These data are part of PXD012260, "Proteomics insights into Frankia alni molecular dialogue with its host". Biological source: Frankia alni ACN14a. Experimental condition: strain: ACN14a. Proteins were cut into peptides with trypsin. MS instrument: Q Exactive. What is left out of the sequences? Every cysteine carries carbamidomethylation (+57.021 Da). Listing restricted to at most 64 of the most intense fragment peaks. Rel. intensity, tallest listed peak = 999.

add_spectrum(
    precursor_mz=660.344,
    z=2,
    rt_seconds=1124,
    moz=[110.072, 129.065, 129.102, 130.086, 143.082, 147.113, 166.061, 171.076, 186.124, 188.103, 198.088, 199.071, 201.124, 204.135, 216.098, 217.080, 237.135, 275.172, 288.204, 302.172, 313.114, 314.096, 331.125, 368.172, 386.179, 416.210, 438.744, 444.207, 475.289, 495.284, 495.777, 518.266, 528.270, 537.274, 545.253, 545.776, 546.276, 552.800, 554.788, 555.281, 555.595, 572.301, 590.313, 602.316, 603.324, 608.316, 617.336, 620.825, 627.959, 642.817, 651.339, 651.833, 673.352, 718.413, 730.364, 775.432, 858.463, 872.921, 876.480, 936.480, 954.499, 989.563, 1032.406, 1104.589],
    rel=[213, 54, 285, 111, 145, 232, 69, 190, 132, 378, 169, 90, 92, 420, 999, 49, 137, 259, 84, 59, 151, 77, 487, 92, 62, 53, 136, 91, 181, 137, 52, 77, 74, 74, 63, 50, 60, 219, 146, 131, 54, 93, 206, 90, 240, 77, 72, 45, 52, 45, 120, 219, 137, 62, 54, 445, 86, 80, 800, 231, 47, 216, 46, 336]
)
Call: NTDITGKDSLAGK (almost certain, 99%)
Mods: none | Chemical formula: C54H94N16O22 | Matched intensity: 73% | Bonds covered: 11 of 12 | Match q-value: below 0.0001 | Residues whose order the peaks leave open: S9-L10
Fragment ions: b2 = 216.098; y9 = 876.480; b3 = 331.125; y8 = 775.432; y2 = 204.135; a2 = 188.103; y11 = 1104.589; y1-H2O = 129.102; y3 = 275.172; y12 2+ = 603.324; y1 = 147.113; y11 2+ = 552.800; p-NH3 2+ = 651.833; y10 = 989.563; y6 = 590.313; y5 = 475.289; b2-H2O = 198.088; b3-H2O = 313.114; y10 2+ = 495.284; y9 2+ = 438.744; y2-H2O = 186.124; p-H2O 2+ = 651.339; y1-NH3 = 130.086; y6-H2O = 572.301; int(SL) = 201.124; b4 = 444.207; b2-NH3 = 199.071; y9-H2O = 858.463; b3-NH3 = 314.096; b5 = 545.253; y7 = 718.413; int(AG) = 129.065